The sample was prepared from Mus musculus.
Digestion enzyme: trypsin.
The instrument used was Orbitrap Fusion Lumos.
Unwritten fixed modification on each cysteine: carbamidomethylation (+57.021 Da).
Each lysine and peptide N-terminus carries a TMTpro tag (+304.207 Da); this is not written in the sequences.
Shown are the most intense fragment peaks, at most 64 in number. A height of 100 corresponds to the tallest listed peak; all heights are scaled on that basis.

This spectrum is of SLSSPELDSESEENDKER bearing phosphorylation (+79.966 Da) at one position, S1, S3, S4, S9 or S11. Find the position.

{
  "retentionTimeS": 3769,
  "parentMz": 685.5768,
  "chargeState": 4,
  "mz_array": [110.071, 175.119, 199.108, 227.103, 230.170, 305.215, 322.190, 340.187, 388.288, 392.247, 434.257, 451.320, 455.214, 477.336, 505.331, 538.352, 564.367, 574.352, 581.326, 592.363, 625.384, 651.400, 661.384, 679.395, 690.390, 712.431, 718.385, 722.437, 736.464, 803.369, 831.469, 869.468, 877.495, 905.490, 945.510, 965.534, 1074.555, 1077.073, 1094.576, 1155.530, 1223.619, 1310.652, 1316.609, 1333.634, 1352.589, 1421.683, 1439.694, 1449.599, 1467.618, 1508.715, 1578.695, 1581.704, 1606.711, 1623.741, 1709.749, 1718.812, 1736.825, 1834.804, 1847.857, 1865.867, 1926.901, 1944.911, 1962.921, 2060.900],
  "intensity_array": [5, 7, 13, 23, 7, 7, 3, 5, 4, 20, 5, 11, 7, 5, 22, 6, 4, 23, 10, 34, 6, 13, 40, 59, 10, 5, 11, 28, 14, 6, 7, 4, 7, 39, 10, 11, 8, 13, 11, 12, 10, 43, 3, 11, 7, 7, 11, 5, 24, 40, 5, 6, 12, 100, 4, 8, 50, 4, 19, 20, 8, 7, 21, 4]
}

Compatible with y8 at 1310.652 and y9 at 1439.694: S9. Not compatible: S11. ion(s): b4 at 679.395, b6 at 905.490 and y14 at 2060.900 | fits: S9 | does not fit: S4. What is seen for b3 at 592.363, b4 at 679.395 and b6 at 905.490 fits S9 and does not fit S3. Assigned site S9: SLSSPELDS(+79.97)ESEENDKER.

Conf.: 0.98
Explained peaks: 1623.741: y11-H3PO4 | 679.395: b4 | 1736.825: y12-H3PO4 | 1310.652: y8 | 1508.715: y10-H3PO4 | 661.384: b4-H2O | 905.490: b6 | 592.363: b3 | 227.103: int(PE) | 574.352: b3-H2O | 505.331: b2 | 1962.921: y14-H3PO4 | 1865.867: y13-H3PO4 | 392.247: b1 | 736.464: y3 | 199.108: int(PE-CO) | 651.400: a4 | 1439.694: y9 | 1094.576: y6 | 965.534: y5 | 1223.619: y7 | 305.215: tag ion | 455.214: int(PELD) | 175.119: y1 | 1421.683: y9-H2O | 877.495: a6 | 477.336: a2 | 340.187: int(PEL) | 564.367: a3 | 2060.900: y14 | 1834.804: y12
Probably co-isolated: EFHLNESGDPSSK, charge 3, m/z 685.69; its peaks: 451.320: y1 | 538.352: y2 | 581.326: b2 | 625.384: y3 | 718.385: b3 | 722.437: y4 | 831.469: b4 | 945.510: b5 | 1074.555: b6 | 1333.634: b9